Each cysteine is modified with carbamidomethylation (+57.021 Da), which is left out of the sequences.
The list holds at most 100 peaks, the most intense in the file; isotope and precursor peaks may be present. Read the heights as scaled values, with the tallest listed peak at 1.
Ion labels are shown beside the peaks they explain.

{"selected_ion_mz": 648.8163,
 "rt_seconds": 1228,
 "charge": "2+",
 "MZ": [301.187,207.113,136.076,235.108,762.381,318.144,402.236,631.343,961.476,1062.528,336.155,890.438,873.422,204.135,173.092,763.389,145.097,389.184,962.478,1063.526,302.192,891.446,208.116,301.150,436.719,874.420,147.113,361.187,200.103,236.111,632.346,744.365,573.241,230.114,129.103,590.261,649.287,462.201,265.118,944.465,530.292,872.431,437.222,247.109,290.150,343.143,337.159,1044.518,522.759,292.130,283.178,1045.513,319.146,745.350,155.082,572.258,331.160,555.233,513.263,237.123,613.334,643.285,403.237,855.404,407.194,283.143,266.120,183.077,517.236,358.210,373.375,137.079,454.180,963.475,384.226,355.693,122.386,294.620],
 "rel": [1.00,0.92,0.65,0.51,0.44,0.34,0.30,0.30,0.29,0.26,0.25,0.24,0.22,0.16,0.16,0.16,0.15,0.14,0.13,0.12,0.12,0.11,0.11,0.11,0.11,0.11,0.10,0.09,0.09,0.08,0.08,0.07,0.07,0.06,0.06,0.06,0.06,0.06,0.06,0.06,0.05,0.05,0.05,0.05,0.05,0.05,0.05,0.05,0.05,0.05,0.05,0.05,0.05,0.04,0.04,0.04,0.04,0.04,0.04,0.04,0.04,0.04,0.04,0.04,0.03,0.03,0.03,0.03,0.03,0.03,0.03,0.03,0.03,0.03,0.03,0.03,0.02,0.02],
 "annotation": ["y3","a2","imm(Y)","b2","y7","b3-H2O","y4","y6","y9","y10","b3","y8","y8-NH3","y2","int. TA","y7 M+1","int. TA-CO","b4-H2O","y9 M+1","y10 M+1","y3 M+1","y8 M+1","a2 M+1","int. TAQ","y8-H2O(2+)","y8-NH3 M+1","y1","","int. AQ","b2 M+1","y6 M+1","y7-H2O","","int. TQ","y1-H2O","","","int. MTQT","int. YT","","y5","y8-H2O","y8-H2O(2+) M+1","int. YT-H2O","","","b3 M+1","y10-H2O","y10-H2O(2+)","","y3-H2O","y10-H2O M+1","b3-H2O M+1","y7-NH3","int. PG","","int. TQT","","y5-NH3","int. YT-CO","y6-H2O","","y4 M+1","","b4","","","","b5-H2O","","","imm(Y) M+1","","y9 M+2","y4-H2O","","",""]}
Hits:
1. AYTAQMTQTPGK: 99%
Calculated monoisotopic mass: 1295.6180 Da; Precursor error: +0.0 ppm; Order not fixed by the main ion series: A1-Y2

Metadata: Digestion: trypsin. Instrument = Q Exactive HF.